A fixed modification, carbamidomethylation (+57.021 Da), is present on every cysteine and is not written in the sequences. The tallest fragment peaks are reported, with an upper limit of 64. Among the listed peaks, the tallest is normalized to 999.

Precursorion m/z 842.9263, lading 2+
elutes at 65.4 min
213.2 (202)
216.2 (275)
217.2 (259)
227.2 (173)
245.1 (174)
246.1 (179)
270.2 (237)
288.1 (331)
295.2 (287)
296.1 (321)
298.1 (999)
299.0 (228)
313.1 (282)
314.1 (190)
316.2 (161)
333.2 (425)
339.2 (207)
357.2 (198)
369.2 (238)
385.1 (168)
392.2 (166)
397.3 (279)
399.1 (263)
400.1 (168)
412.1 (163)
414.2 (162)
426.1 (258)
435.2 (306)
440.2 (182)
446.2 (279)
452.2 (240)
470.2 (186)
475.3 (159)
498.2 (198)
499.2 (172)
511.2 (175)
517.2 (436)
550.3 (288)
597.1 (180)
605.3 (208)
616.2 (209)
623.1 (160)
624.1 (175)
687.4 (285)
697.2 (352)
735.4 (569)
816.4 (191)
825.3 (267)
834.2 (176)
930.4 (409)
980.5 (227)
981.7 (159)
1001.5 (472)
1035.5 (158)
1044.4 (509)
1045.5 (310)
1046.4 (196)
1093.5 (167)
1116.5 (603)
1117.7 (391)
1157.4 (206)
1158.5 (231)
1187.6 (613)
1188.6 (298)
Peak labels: y2 at 288.1 | y3 at 435.2 | y4 at 550.3 | y5 at 697.2 | y8 at 1044.4 | y9 at 1157.4 | y12^2 at 735.4 | b3 at 313.1 | b4 at 400.1 | y2-18 at 270.2 | b3-18 at 295.2 | b3-17 at 296.1 | b5-17 at 511.2 | precursor-18^2 at 834.2 | y8 iso1 at 1045.5
Interpretation: NTPSQLSM[Oxidation]LFDFLR
ID confidence: 0.99
Calculated mass: 1683.8290 Da
Error: +5.3 ppm
Intensity explained: 26%
Bonds covered: 9 of 13
Protein's organism: Bacillus subtilis

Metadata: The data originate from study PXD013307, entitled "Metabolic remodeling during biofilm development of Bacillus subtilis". The specimen is from Bacillus subtilis subsp. subtilis NCIB 3610 = ATCC 6051 = DSM 10. Recorded for this sample: strain: NCIB 3610; material: pellicle biofilm cells; time: 32 h. Proteolysis was carried out with trypsin. Fragmentation type: HCD. Low-resolution MS/MS; allow 0.5 m/z on fragment masses.